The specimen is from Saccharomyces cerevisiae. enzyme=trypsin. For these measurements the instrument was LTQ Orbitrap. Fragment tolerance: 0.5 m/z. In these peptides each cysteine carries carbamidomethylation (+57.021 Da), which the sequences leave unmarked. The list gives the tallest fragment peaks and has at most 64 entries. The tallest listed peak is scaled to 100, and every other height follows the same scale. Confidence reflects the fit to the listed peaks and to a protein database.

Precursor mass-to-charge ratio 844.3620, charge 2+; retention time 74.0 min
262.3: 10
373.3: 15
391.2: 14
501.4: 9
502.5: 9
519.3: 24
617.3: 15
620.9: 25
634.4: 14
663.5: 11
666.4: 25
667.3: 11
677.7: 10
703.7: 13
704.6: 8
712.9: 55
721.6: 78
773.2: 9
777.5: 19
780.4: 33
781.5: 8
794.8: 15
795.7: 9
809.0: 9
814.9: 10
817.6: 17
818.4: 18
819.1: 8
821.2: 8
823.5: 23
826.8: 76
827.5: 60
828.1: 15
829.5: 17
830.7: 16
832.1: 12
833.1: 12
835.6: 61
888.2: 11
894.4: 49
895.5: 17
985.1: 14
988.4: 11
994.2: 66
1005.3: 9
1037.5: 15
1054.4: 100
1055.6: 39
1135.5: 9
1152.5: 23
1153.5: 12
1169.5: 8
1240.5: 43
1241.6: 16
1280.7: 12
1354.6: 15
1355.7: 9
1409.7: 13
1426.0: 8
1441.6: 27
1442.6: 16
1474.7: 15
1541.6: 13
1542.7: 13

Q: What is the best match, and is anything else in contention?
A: VFSNWCNNFQEDK
Match probability: 0.99

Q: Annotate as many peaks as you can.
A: {"y_2 +DK": 262.3, "y_3 +E": 391.2, "y_4 +Q": 519.3, "y_5 +F": 666.4, "y_6 +N": 780.4, "y_7 +N": 894.4, "y_8 +C": 1054.4, "y_9 +W": 1240.5, "y_9(2+)": 620.9, "y_10 +N": 1354.6, "y_10(2+)": 677.7, "y_11 +S": 1441.6, "y_11(2+)": 721.6, "y_12(2+) +F": 794.8, "b_5": 634.4, "b_9": 1169.5, "b_12 +QED": 1541.6, "y_3-H2O": 373.3, "b_5-NH3": 617.3, "b_9-NH3": 1152.5, "b_11-NH3": 1409.7, "p-H2O(2+)": 835.6, "y_5 iso1": 667.3, "y_6 iso1": 781.5, "y_7 iso1": 895.5, "y_8 iso1": 1055.6, "b_9-NH3 iso1": 1153.5, "y_9 iso1": 1241.6, "y_10 iso1": 1355.7, "y_11 iso1": 1442.6, "b_12 iso1": 1542.7}